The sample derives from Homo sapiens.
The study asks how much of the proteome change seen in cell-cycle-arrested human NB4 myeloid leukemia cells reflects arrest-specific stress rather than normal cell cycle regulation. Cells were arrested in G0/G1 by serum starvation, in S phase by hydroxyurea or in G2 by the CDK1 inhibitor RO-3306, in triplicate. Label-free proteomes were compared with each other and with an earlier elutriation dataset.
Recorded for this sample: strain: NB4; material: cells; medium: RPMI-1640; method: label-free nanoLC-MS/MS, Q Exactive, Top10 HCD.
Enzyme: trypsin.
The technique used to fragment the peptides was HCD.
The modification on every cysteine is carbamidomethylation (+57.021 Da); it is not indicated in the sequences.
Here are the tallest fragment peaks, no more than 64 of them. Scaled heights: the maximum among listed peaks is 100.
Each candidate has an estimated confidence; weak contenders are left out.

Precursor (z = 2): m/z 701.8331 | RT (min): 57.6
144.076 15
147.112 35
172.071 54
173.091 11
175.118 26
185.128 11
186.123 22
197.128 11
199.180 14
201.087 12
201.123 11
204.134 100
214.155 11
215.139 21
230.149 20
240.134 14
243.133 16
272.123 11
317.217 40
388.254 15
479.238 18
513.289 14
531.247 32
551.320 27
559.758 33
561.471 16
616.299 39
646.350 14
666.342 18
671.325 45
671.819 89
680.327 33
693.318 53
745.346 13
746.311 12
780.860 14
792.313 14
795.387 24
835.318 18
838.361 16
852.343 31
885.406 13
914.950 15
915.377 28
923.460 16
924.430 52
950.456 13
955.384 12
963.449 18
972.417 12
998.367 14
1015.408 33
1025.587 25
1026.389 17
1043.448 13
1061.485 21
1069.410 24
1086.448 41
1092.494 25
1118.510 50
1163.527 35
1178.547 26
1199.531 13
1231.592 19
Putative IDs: {"(+43.01)-QLGHEEDYALGK": "almost certain, 99%"}
Elemental formula: C60H91N17O22; Error: -0.6 ppm; Matched intensity: 53%; Bond coverage: 11 of 11
Peak assignments: 144.076 (a1), 147.112 (y1), 172.071 (b1), 185.128 (int. AL), 186.123 (y2-H2O), 204.134 (y2), 317.217 (y3), 388.254 (y4), 479.238 (b4), 531.247 (y9^2), 551.320 (y5), 559.758 (y10^2), 616.299 (y11^2), 666.342 (y6), 693.318 (precursor-NH3^2), 795.387 (y7), 835.318 (b7-NH3), 852.343 (b7), 924.430 (y8), 1015.408 (b8), 1061.485 (y9), 1069.410 (b9-NH3), 1086.448 (b9), 1118.510 (y10), 1199.531 (b10), 1231.592 (y11)